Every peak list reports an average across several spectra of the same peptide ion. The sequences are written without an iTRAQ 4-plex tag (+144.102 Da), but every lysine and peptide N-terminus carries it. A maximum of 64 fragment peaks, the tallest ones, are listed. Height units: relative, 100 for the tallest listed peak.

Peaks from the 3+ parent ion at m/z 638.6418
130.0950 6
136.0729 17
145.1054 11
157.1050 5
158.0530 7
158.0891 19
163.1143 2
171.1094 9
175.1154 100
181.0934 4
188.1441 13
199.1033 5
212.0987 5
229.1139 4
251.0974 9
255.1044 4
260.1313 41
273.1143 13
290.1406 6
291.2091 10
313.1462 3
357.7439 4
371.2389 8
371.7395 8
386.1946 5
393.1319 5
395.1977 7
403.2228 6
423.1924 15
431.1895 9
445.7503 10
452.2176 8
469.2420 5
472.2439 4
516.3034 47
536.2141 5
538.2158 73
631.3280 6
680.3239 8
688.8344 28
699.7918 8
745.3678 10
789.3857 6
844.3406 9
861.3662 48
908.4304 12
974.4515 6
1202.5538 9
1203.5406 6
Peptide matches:
  DYDPTNRYNDLLDR (99%)
PTMs: only the fixed ones
Molecular formula: C79[13C]3H124N23[15N]O29
From protein: Photosystem I P700 chlorophyll a apoprotein A1 (psaA, P56766)
Protein positions: 413-426
Organism: Arabidopsis thaliana
Peak assignments:
136.0729: imm. Y
145.1054: intact tag
157.1050: y(1)-H2O
158.0891: y(1)-NH3
171.1094: int(PT-CO)
175.1154: y(1)
181.0934: int(PT-H2O)
199.1033: int(PT)
229.1139: int(DL)
260.1313: b(1)
273.1143: y(2)-NH3
290.1406: y(2)
313.1462: int(PTN)
386.1946: y(3)-NH3
393.1319: int(YND)
395.1977: a(2)
403.2228: y(3)
423.1924: b(2)
469.2420: int(PTNR)
516.3034: y(4)
538.2158: b(3)
631.3280: y(5)
680.3239: y(11)-NH3(2+)
688.8344: y(11)(2+)
699.7918: b(10)(2+)
745.3678: y(6)
908.4304: y(7)

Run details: The specimen is from Arabidopsis thaliana. Acquired with HCD fragmentation.